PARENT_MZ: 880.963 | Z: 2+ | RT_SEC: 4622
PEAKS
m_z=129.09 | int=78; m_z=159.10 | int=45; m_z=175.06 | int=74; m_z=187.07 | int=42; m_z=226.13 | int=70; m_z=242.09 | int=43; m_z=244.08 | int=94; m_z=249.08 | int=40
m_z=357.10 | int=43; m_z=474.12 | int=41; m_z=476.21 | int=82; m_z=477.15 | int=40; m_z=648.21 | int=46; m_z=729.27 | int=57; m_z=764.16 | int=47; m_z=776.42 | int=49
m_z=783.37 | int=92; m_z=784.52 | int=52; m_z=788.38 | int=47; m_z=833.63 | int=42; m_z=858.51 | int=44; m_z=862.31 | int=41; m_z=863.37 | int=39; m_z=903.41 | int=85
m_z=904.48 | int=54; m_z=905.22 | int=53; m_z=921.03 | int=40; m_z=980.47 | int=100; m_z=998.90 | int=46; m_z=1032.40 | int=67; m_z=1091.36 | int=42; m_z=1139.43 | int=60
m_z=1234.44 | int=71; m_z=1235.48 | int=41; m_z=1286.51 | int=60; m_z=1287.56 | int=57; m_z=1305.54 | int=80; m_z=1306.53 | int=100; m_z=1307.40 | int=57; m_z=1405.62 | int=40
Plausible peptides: {"AATIVATTEGSLWGLDR": "90%"}
Modified residues: none; Matched intensity: 33%; Bonds covered: 7 of 16; Taxon: Xenopus laevis
Fragment ions: 159.10 -> imm. W; 175.06 -> y1; 244.08 -> b3; 357.10 -> b4; 729.27 -> b8; 858.51 -> b9; 903.41 -> y8; 904.48 -> y8 isotope; 1032.40 -> y9; 1234.44 -> y11; 1235.48 -> y11 isotope; 1305.54 -> y12

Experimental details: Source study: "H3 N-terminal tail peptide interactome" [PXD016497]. Sample: Xenopus laevis. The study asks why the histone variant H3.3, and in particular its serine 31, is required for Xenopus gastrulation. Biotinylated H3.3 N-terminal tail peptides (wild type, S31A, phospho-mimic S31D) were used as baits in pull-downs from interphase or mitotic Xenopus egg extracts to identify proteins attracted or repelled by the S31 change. Experimental condition: material: egg extract; extract: biotinylated H3.3 N-terminal tail peptide pull-down, streptavidin beads. Protease: trypsin. Mass spectrometer Orbitrap Fusion, fragmentation HCD. Expect fragment mass errors of up to 0.5 m/z.